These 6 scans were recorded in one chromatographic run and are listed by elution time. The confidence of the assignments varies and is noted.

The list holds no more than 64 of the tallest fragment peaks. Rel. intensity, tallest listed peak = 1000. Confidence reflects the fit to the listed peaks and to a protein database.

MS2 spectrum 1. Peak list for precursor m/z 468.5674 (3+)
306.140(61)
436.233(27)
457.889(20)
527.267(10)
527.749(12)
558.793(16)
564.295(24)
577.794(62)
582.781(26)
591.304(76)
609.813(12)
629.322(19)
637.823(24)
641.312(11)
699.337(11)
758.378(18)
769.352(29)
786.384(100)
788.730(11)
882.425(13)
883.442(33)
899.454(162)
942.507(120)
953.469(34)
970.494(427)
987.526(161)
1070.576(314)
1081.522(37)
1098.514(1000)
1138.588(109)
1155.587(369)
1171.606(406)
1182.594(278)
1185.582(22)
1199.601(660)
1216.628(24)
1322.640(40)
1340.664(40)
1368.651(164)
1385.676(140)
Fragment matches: no ion series assigned
What it could be: no confident match

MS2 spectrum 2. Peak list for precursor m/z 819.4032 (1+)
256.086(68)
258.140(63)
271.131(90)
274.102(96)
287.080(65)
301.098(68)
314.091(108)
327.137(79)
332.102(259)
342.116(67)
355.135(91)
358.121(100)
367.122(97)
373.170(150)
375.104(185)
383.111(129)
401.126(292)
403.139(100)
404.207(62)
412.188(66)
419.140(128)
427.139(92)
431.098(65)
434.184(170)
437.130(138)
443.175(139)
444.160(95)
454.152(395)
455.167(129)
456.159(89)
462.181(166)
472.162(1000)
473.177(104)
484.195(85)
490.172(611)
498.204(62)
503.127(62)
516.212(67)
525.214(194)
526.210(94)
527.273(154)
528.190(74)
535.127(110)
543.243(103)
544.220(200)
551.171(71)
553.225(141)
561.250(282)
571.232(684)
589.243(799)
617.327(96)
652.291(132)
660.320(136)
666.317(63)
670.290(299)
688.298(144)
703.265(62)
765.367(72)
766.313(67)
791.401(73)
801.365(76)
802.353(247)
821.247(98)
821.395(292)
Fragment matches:
332.102: b3
419.140: b4
490.172: b5
589.243: b6
688.298: b7
401.126: b4-H2O
472.162: b5-H2O
571.232: b6-H2O
670.290: b7-H2O
462.181: a5
561.250: a6
660.320: a7
801.365: p-H2O
802.353: p-NH3
256.086: int. DSA-H2O
258.140: int. SAV
274.102: int. DSA
373.170: int. DSAV
403.139: int. EDSA
What it could be:
- SEDSAVVL | probable, 95%
Calculated mass: 818.4022 Da
Error: -7.6 ppm
Backbone bonds with an ion: 5 of 7

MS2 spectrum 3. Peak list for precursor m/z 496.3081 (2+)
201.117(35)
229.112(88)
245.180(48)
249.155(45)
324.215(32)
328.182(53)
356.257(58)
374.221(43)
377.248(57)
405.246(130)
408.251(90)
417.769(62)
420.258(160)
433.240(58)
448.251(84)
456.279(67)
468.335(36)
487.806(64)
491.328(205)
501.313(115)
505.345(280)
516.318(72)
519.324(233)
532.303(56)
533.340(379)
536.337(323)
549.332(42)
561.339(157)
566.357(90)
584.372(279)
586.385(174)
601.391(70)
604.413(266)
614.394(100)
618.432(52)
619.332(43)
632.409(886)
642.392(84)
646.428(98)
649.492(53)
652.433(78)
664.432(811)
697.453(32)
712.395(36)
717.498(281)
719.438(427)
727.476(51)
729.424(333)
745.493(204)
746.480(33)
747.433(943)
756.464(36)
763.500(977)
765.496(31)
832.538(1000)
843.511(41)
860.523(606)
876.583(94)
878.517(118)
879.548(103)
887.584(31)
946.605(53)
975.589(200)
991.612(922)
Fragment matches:
245.180: y2
408.251: y3
536.337: y4
664.432: y5
763.500: y6
876.583: y7
229.112: b2
328.182: b3
456.279: b4
584.372: b5
747.433: b6
374.221: b6²⁺
860.523: b7
519.324: y4-NH3
324.215: y5-NH3²⁺
746.480: y6-NH3
566.357: b5-H2O
729.424: b6-H2O
201.117: a2
719.438: a6
487.806: p-NH3²⁺
991.612: p
356.257: int. VKK
405.246: int. KYI
420.258: int. KKY
533.340: int. KKYI
What it could be:
- DLVKKYIL | secure, 99%
Calculated mass: 990.6114 Da
Error: -9.8 ppm
Backbone bonds with an ion: 7 of 7

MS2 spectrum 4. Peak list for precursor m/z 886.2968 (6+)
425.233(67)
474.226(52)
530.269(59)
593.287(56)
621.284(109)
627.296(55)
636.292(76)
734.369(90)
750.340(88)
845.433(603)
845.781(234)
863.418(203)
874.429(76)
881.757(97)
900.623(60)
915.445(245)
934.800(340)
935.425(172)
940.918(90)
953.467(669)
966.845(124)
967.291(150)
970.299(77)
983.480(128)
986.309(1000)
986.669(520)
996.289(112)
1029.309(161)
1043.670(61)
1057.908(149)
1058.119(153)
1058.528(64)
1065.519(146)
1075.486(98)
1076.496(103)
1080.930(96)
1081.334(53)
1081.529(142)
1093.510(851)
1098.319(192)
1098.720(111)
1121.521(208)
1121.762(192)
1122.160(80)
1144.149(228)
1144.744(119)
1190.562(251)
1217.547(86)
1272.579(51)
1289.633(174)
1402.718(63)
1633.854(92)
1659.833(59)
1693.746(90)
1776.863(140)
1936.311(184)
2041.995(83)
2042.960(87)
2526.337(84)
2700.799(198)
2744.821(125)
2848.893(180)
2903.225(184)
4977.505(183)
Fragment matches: no ion series assigned
What it could be: no confident match

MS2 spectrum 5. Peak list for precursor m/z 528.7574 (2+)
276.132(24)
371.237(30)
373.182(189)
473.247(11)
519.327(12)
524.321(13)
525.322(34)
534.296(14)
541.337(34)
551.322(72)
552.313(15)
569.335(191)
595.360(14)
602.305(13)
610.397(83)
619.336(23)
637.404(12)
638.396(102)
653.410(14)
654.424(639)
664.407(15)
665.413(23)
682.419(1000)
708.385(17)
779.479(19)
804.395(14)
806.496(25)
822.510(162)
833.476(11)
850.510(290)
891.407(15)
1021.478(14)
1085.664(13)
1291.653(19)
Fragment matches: no ion series assigned
What it could be: not identified

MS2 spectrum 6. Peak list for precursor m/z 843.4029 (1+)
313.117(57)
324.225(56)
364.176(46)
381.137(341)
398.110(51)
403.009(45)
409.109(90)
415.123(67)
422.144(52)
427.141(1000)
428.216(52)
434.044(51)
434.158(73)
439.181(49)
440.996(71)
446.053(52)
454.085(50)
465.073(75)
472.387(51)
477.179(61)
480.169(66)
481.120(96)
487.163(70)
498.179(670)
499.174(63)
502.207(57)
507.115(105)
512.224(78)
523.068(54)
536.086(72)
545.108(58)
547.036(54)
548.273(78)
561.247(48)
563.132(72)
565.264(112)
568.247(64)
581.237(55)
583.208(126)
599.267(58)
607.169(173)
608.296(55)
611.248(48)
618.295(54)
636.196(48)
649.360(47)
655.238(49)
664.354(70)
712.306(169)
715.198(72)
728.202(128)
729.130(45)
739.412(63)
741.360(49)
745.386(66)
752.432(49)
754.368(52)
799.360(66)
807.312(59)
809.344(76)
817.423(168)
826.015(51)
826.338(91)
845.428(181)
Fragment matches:
427.141: b4
498.179: b5
611.248: b6
712.306: b7
480.169: b5-H2O
499.174: b5 iso1
What it could be:
- [-17.0265]-QEADAITL | probable, 90%
Calculated mass: 842.4022 Da
Error: -7.8 ppm
Backbone bonds with an ion: 4 of 7

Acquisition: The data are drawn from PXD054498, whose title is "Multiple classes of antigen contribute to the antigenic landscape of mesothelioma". The sample was obtained from Homo sapiens. Experimental condition: material: pleural effusion cells; clinical group: epithelioid malignant pleural mesothelioma; extract: HLA class I peptides (W6/32 immunoprecipitation). No digest: the peptides were measured without adding a protease. What were the spectra measured on? Bruker Daltonics timsTOF series.